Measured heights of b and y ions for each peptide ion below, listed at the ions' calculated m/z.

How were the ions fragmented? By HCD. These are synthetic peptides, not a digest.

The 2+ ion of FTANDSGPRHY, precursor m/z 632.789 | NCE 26
* 182.081 | 663 = y1
* 249.123 | 3650 = b2
* 319.140 | 1925 = y2
* 434.203 | 1125 = b4
* 473.212 | 1829 = y8²⁺
* 473.723 | 933 = b9²⁺
* 508.731 | 8281 = y9²⁺
* 542.252 | 5303 = b10²⁺
* 549.230 | 2527 = b5
* 559.255 | 6748 = y10²⁺
* 572.294 | 1775 = y4
* 629.315 | 2876 = y5
* 716.347 | 7998 = y6
* 831.374 | 3774 = y7
* 945.417 | 5508 = y8
* 946.438 | 3157 = b9
* 1016.454 | 10000 = y9
* 1117.502 | 1348 = y10

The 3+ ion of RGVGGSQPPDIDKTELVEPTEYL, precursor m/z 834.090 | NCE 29
* 132.102 | 929 = y1
* 295.165 | 3901 = y2
* 313.198 | 343 = b3
* 427.241 | 218 = b5
* 514.273 | 996 = b6
* 622.308 | 2708 = y5
* 642.332 | 10000 = b7
* 654.339 | 287 = b13²⁺
* 704.863 | 558 = b14²⁺
* 739.385 | 961 = b8
* 751.351 | 1004 = y6
* 769.384 | 1759 = b15²⁺
* 825.926 | 1448 = b16²⁺
* 875.460 | 1990 = b17²⁺
* 881.443 | 328 = y15²⁺
* 939.981 | 4653 = b18²⁺
* 951.464 | 2024 = b10
* 1039.032 | 432 = b20²⁺
* 1064.548 | 1713 = b11
* 1094.536 | 641 = y20²⁺
* 1103.553 | 2334 = b21²⁺
* 1179.575 | 1732 = b12

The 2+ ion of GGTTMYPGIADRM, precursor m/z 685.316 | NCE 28
* 150.058 | 95 = y1
* 216.098 | 181 = b3
* 306.159 | 348 = y2
* 317.146 | 310 = b4
* 380.195 | 460 = y7²⁺
* 421.186 | 195 = y3
* 448.186 | 621 = b5
* 461.726 | 580 = y8²⁺
* 492.223 | 698 = y4
* 527.246 | 41 = y9²⁺
* 577.770 | 34 = y10²⁺
* 605.308 | 113 = y5
* 610.790 | 57 = b12²⁺
* 611.249 | 486 = b6
* 662.329 | 515 = y6
* 708.302 | 52 = b7
* 759.382 | 10000 = y7
* 878.408 | 109 = b9
* 922.445 | 3525 = y8
* 1053.486 | 1252 = y9
* 1154.533 | 238 = y10

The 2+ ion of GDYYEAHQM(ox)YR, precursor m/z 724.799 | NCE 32
* 173.056 | 844 = b2
* 175.119 | 3779 = y1
* 336.119 | 10000 = b3
* 338.182 | 1902 = y2
* 375.671 | 2374 = y5²⁺
* 411.190 | 2286 = y6²⁺
* 475.711 | 2374 = y7²⁺
* 485.218 | 2244 = y3
* 499.182 | 2369 = b4
* 557.243 | 3867 = y8²⁺
* 613.276 | 5474 = y4
* 628.225 | 1042 = b5
* 638.774 | 6001 = y9²⁺
* 699.262 | 825 = b6
* 750.335 | 6680 = y5
* 821.372 | 7485 = y6
* 836.321 | 1469 = b7
* 950.415 | 5327 = y7
* 964.380 | 1033 = b8
* 1113.478 | 2106 = y8

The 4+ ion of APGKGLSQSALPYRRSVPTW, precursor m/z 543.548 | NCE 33
* 169.097 | 1179 = b2
* 205.097 | 5029 = y1
* 226.119 | 136 = b3
* 306.145 | 215 = y2
* 354.214 | 171 = b4
* 370.208 | 271 = b8²⁺
* 403.198 | 919 = y3
* 413.725 | 204 = b9²⁺
* 502.266 | 143 = y4
* 524.319 | 345 = b6
* 528.299 | 146 = b15³⁺
* 557.309 | 870 = b16³⁺
* 581.312 | 3171 = y9²⁺
* 611.351 | 506 = b7
* 637.854 | 2161 = y10²⁺
* 649.358 | 1547 = y17³⁺
* 656.366 | 369 = b19³⁺
* 668.366 | 3726 = y18³⁺
* 673.372 | 4272 = y11²⁺
* 700.716 | 5151 = y19³⁺
* 716.888 | 10000 = y12²⁺
* 739.410 | 174 = b8
* 780.918 | 2032 = y13²⁺
* 824.434 | 2140 = y14²⁺
* 880.976 | 486 = y15²⁺
* 901.500 | 531 = y7
* 909.487 | 4153 = y16²⁺
* 973.534 | 199 = y17²⁺
* 1002.045 | 795 = y18²⁺

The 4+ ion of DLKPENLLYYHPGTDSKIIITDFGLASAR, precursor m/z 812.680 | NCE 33
* 175.119 | 1398 = y1
* 229.118 | 684 = b2
* 246.156 | 332 = y2
* 333.188 | 862 = y3
* 357.213 | 599 = b3
* 404.225 | 2031 = y4
* 517.309 | 1257 = y5
* 574.331 | 4753 = y6
* 583.309 | 257 = b5
* 586.290 | 2164 = b15³⁺
* 621.339 | 383 = y18³⁺
* 693.856 | 1083 = b11²⁺
* 695.693 | 540 = b18³⁺
* 697.352 | 528 = b6
* 721.399 | 5669 = y7
* 733.388 | 276 = b19³⁺
* 746.430 | 505 = y14²⁺
* 810.436 | 1193 = b7
* 813.429 | 9146 = y22³⁺
* 836.426 | 4202 = y8
* 878.931 | 742 = b15²⁺
* 923.520 | 1104 = b8
* 931.505 | 3530 = y18²⁺
* 937.474 | 10000 = y9
* 964.503 | 1236 = y26³⁺
* 986.494 | 1686 = b17²⁺
* 1043.036 | 648 = b18²⁺
* 1050.558 | 5552 = y10
* 1081.566 | 531 = y20²⁺
* 1086.583 | 826 = b9
* 1163.642 | 3933 = y11
* 1219.639 | 605 = y22²⁺
* 1249.646 | 588 = b10
* 1276.726 | 1137 = y12
* 1386.705 | 500 = b11

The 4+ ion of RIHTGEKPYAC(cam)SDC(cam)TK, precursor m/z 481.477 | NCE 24
* 147.113 | 1725 = y1
* 204.129 | 3135 = b3²⁺
* 254.653 | 4285 = b4²⁺
* 385.209 | 2747 = b10³⁺
* 385.644 | 2566 = y6²⁺
* 407.251 | 6470 = b3
* 408.191 | 2856 = y3
* 438.552 | 2197 = b11³⁺
* 505.905 | 3569 = b13³⁺
* 506.218 | 10000 = y13³⁺
* 551.221 | 5918 = y9²⁺
* 559.249 | 2067 = b14³⁺
* 577.309 | 3491 = b10²⁺
* 592.931 | 2003 = b15³⁺
* 610.250 | 8984 = y5
* 657.325 | 2324 = b11²⁺
* 708.300 | 5630 = y12²⁺
* 758.824 | 3652 = y13²⁺
* 770.281 | 2617 = y6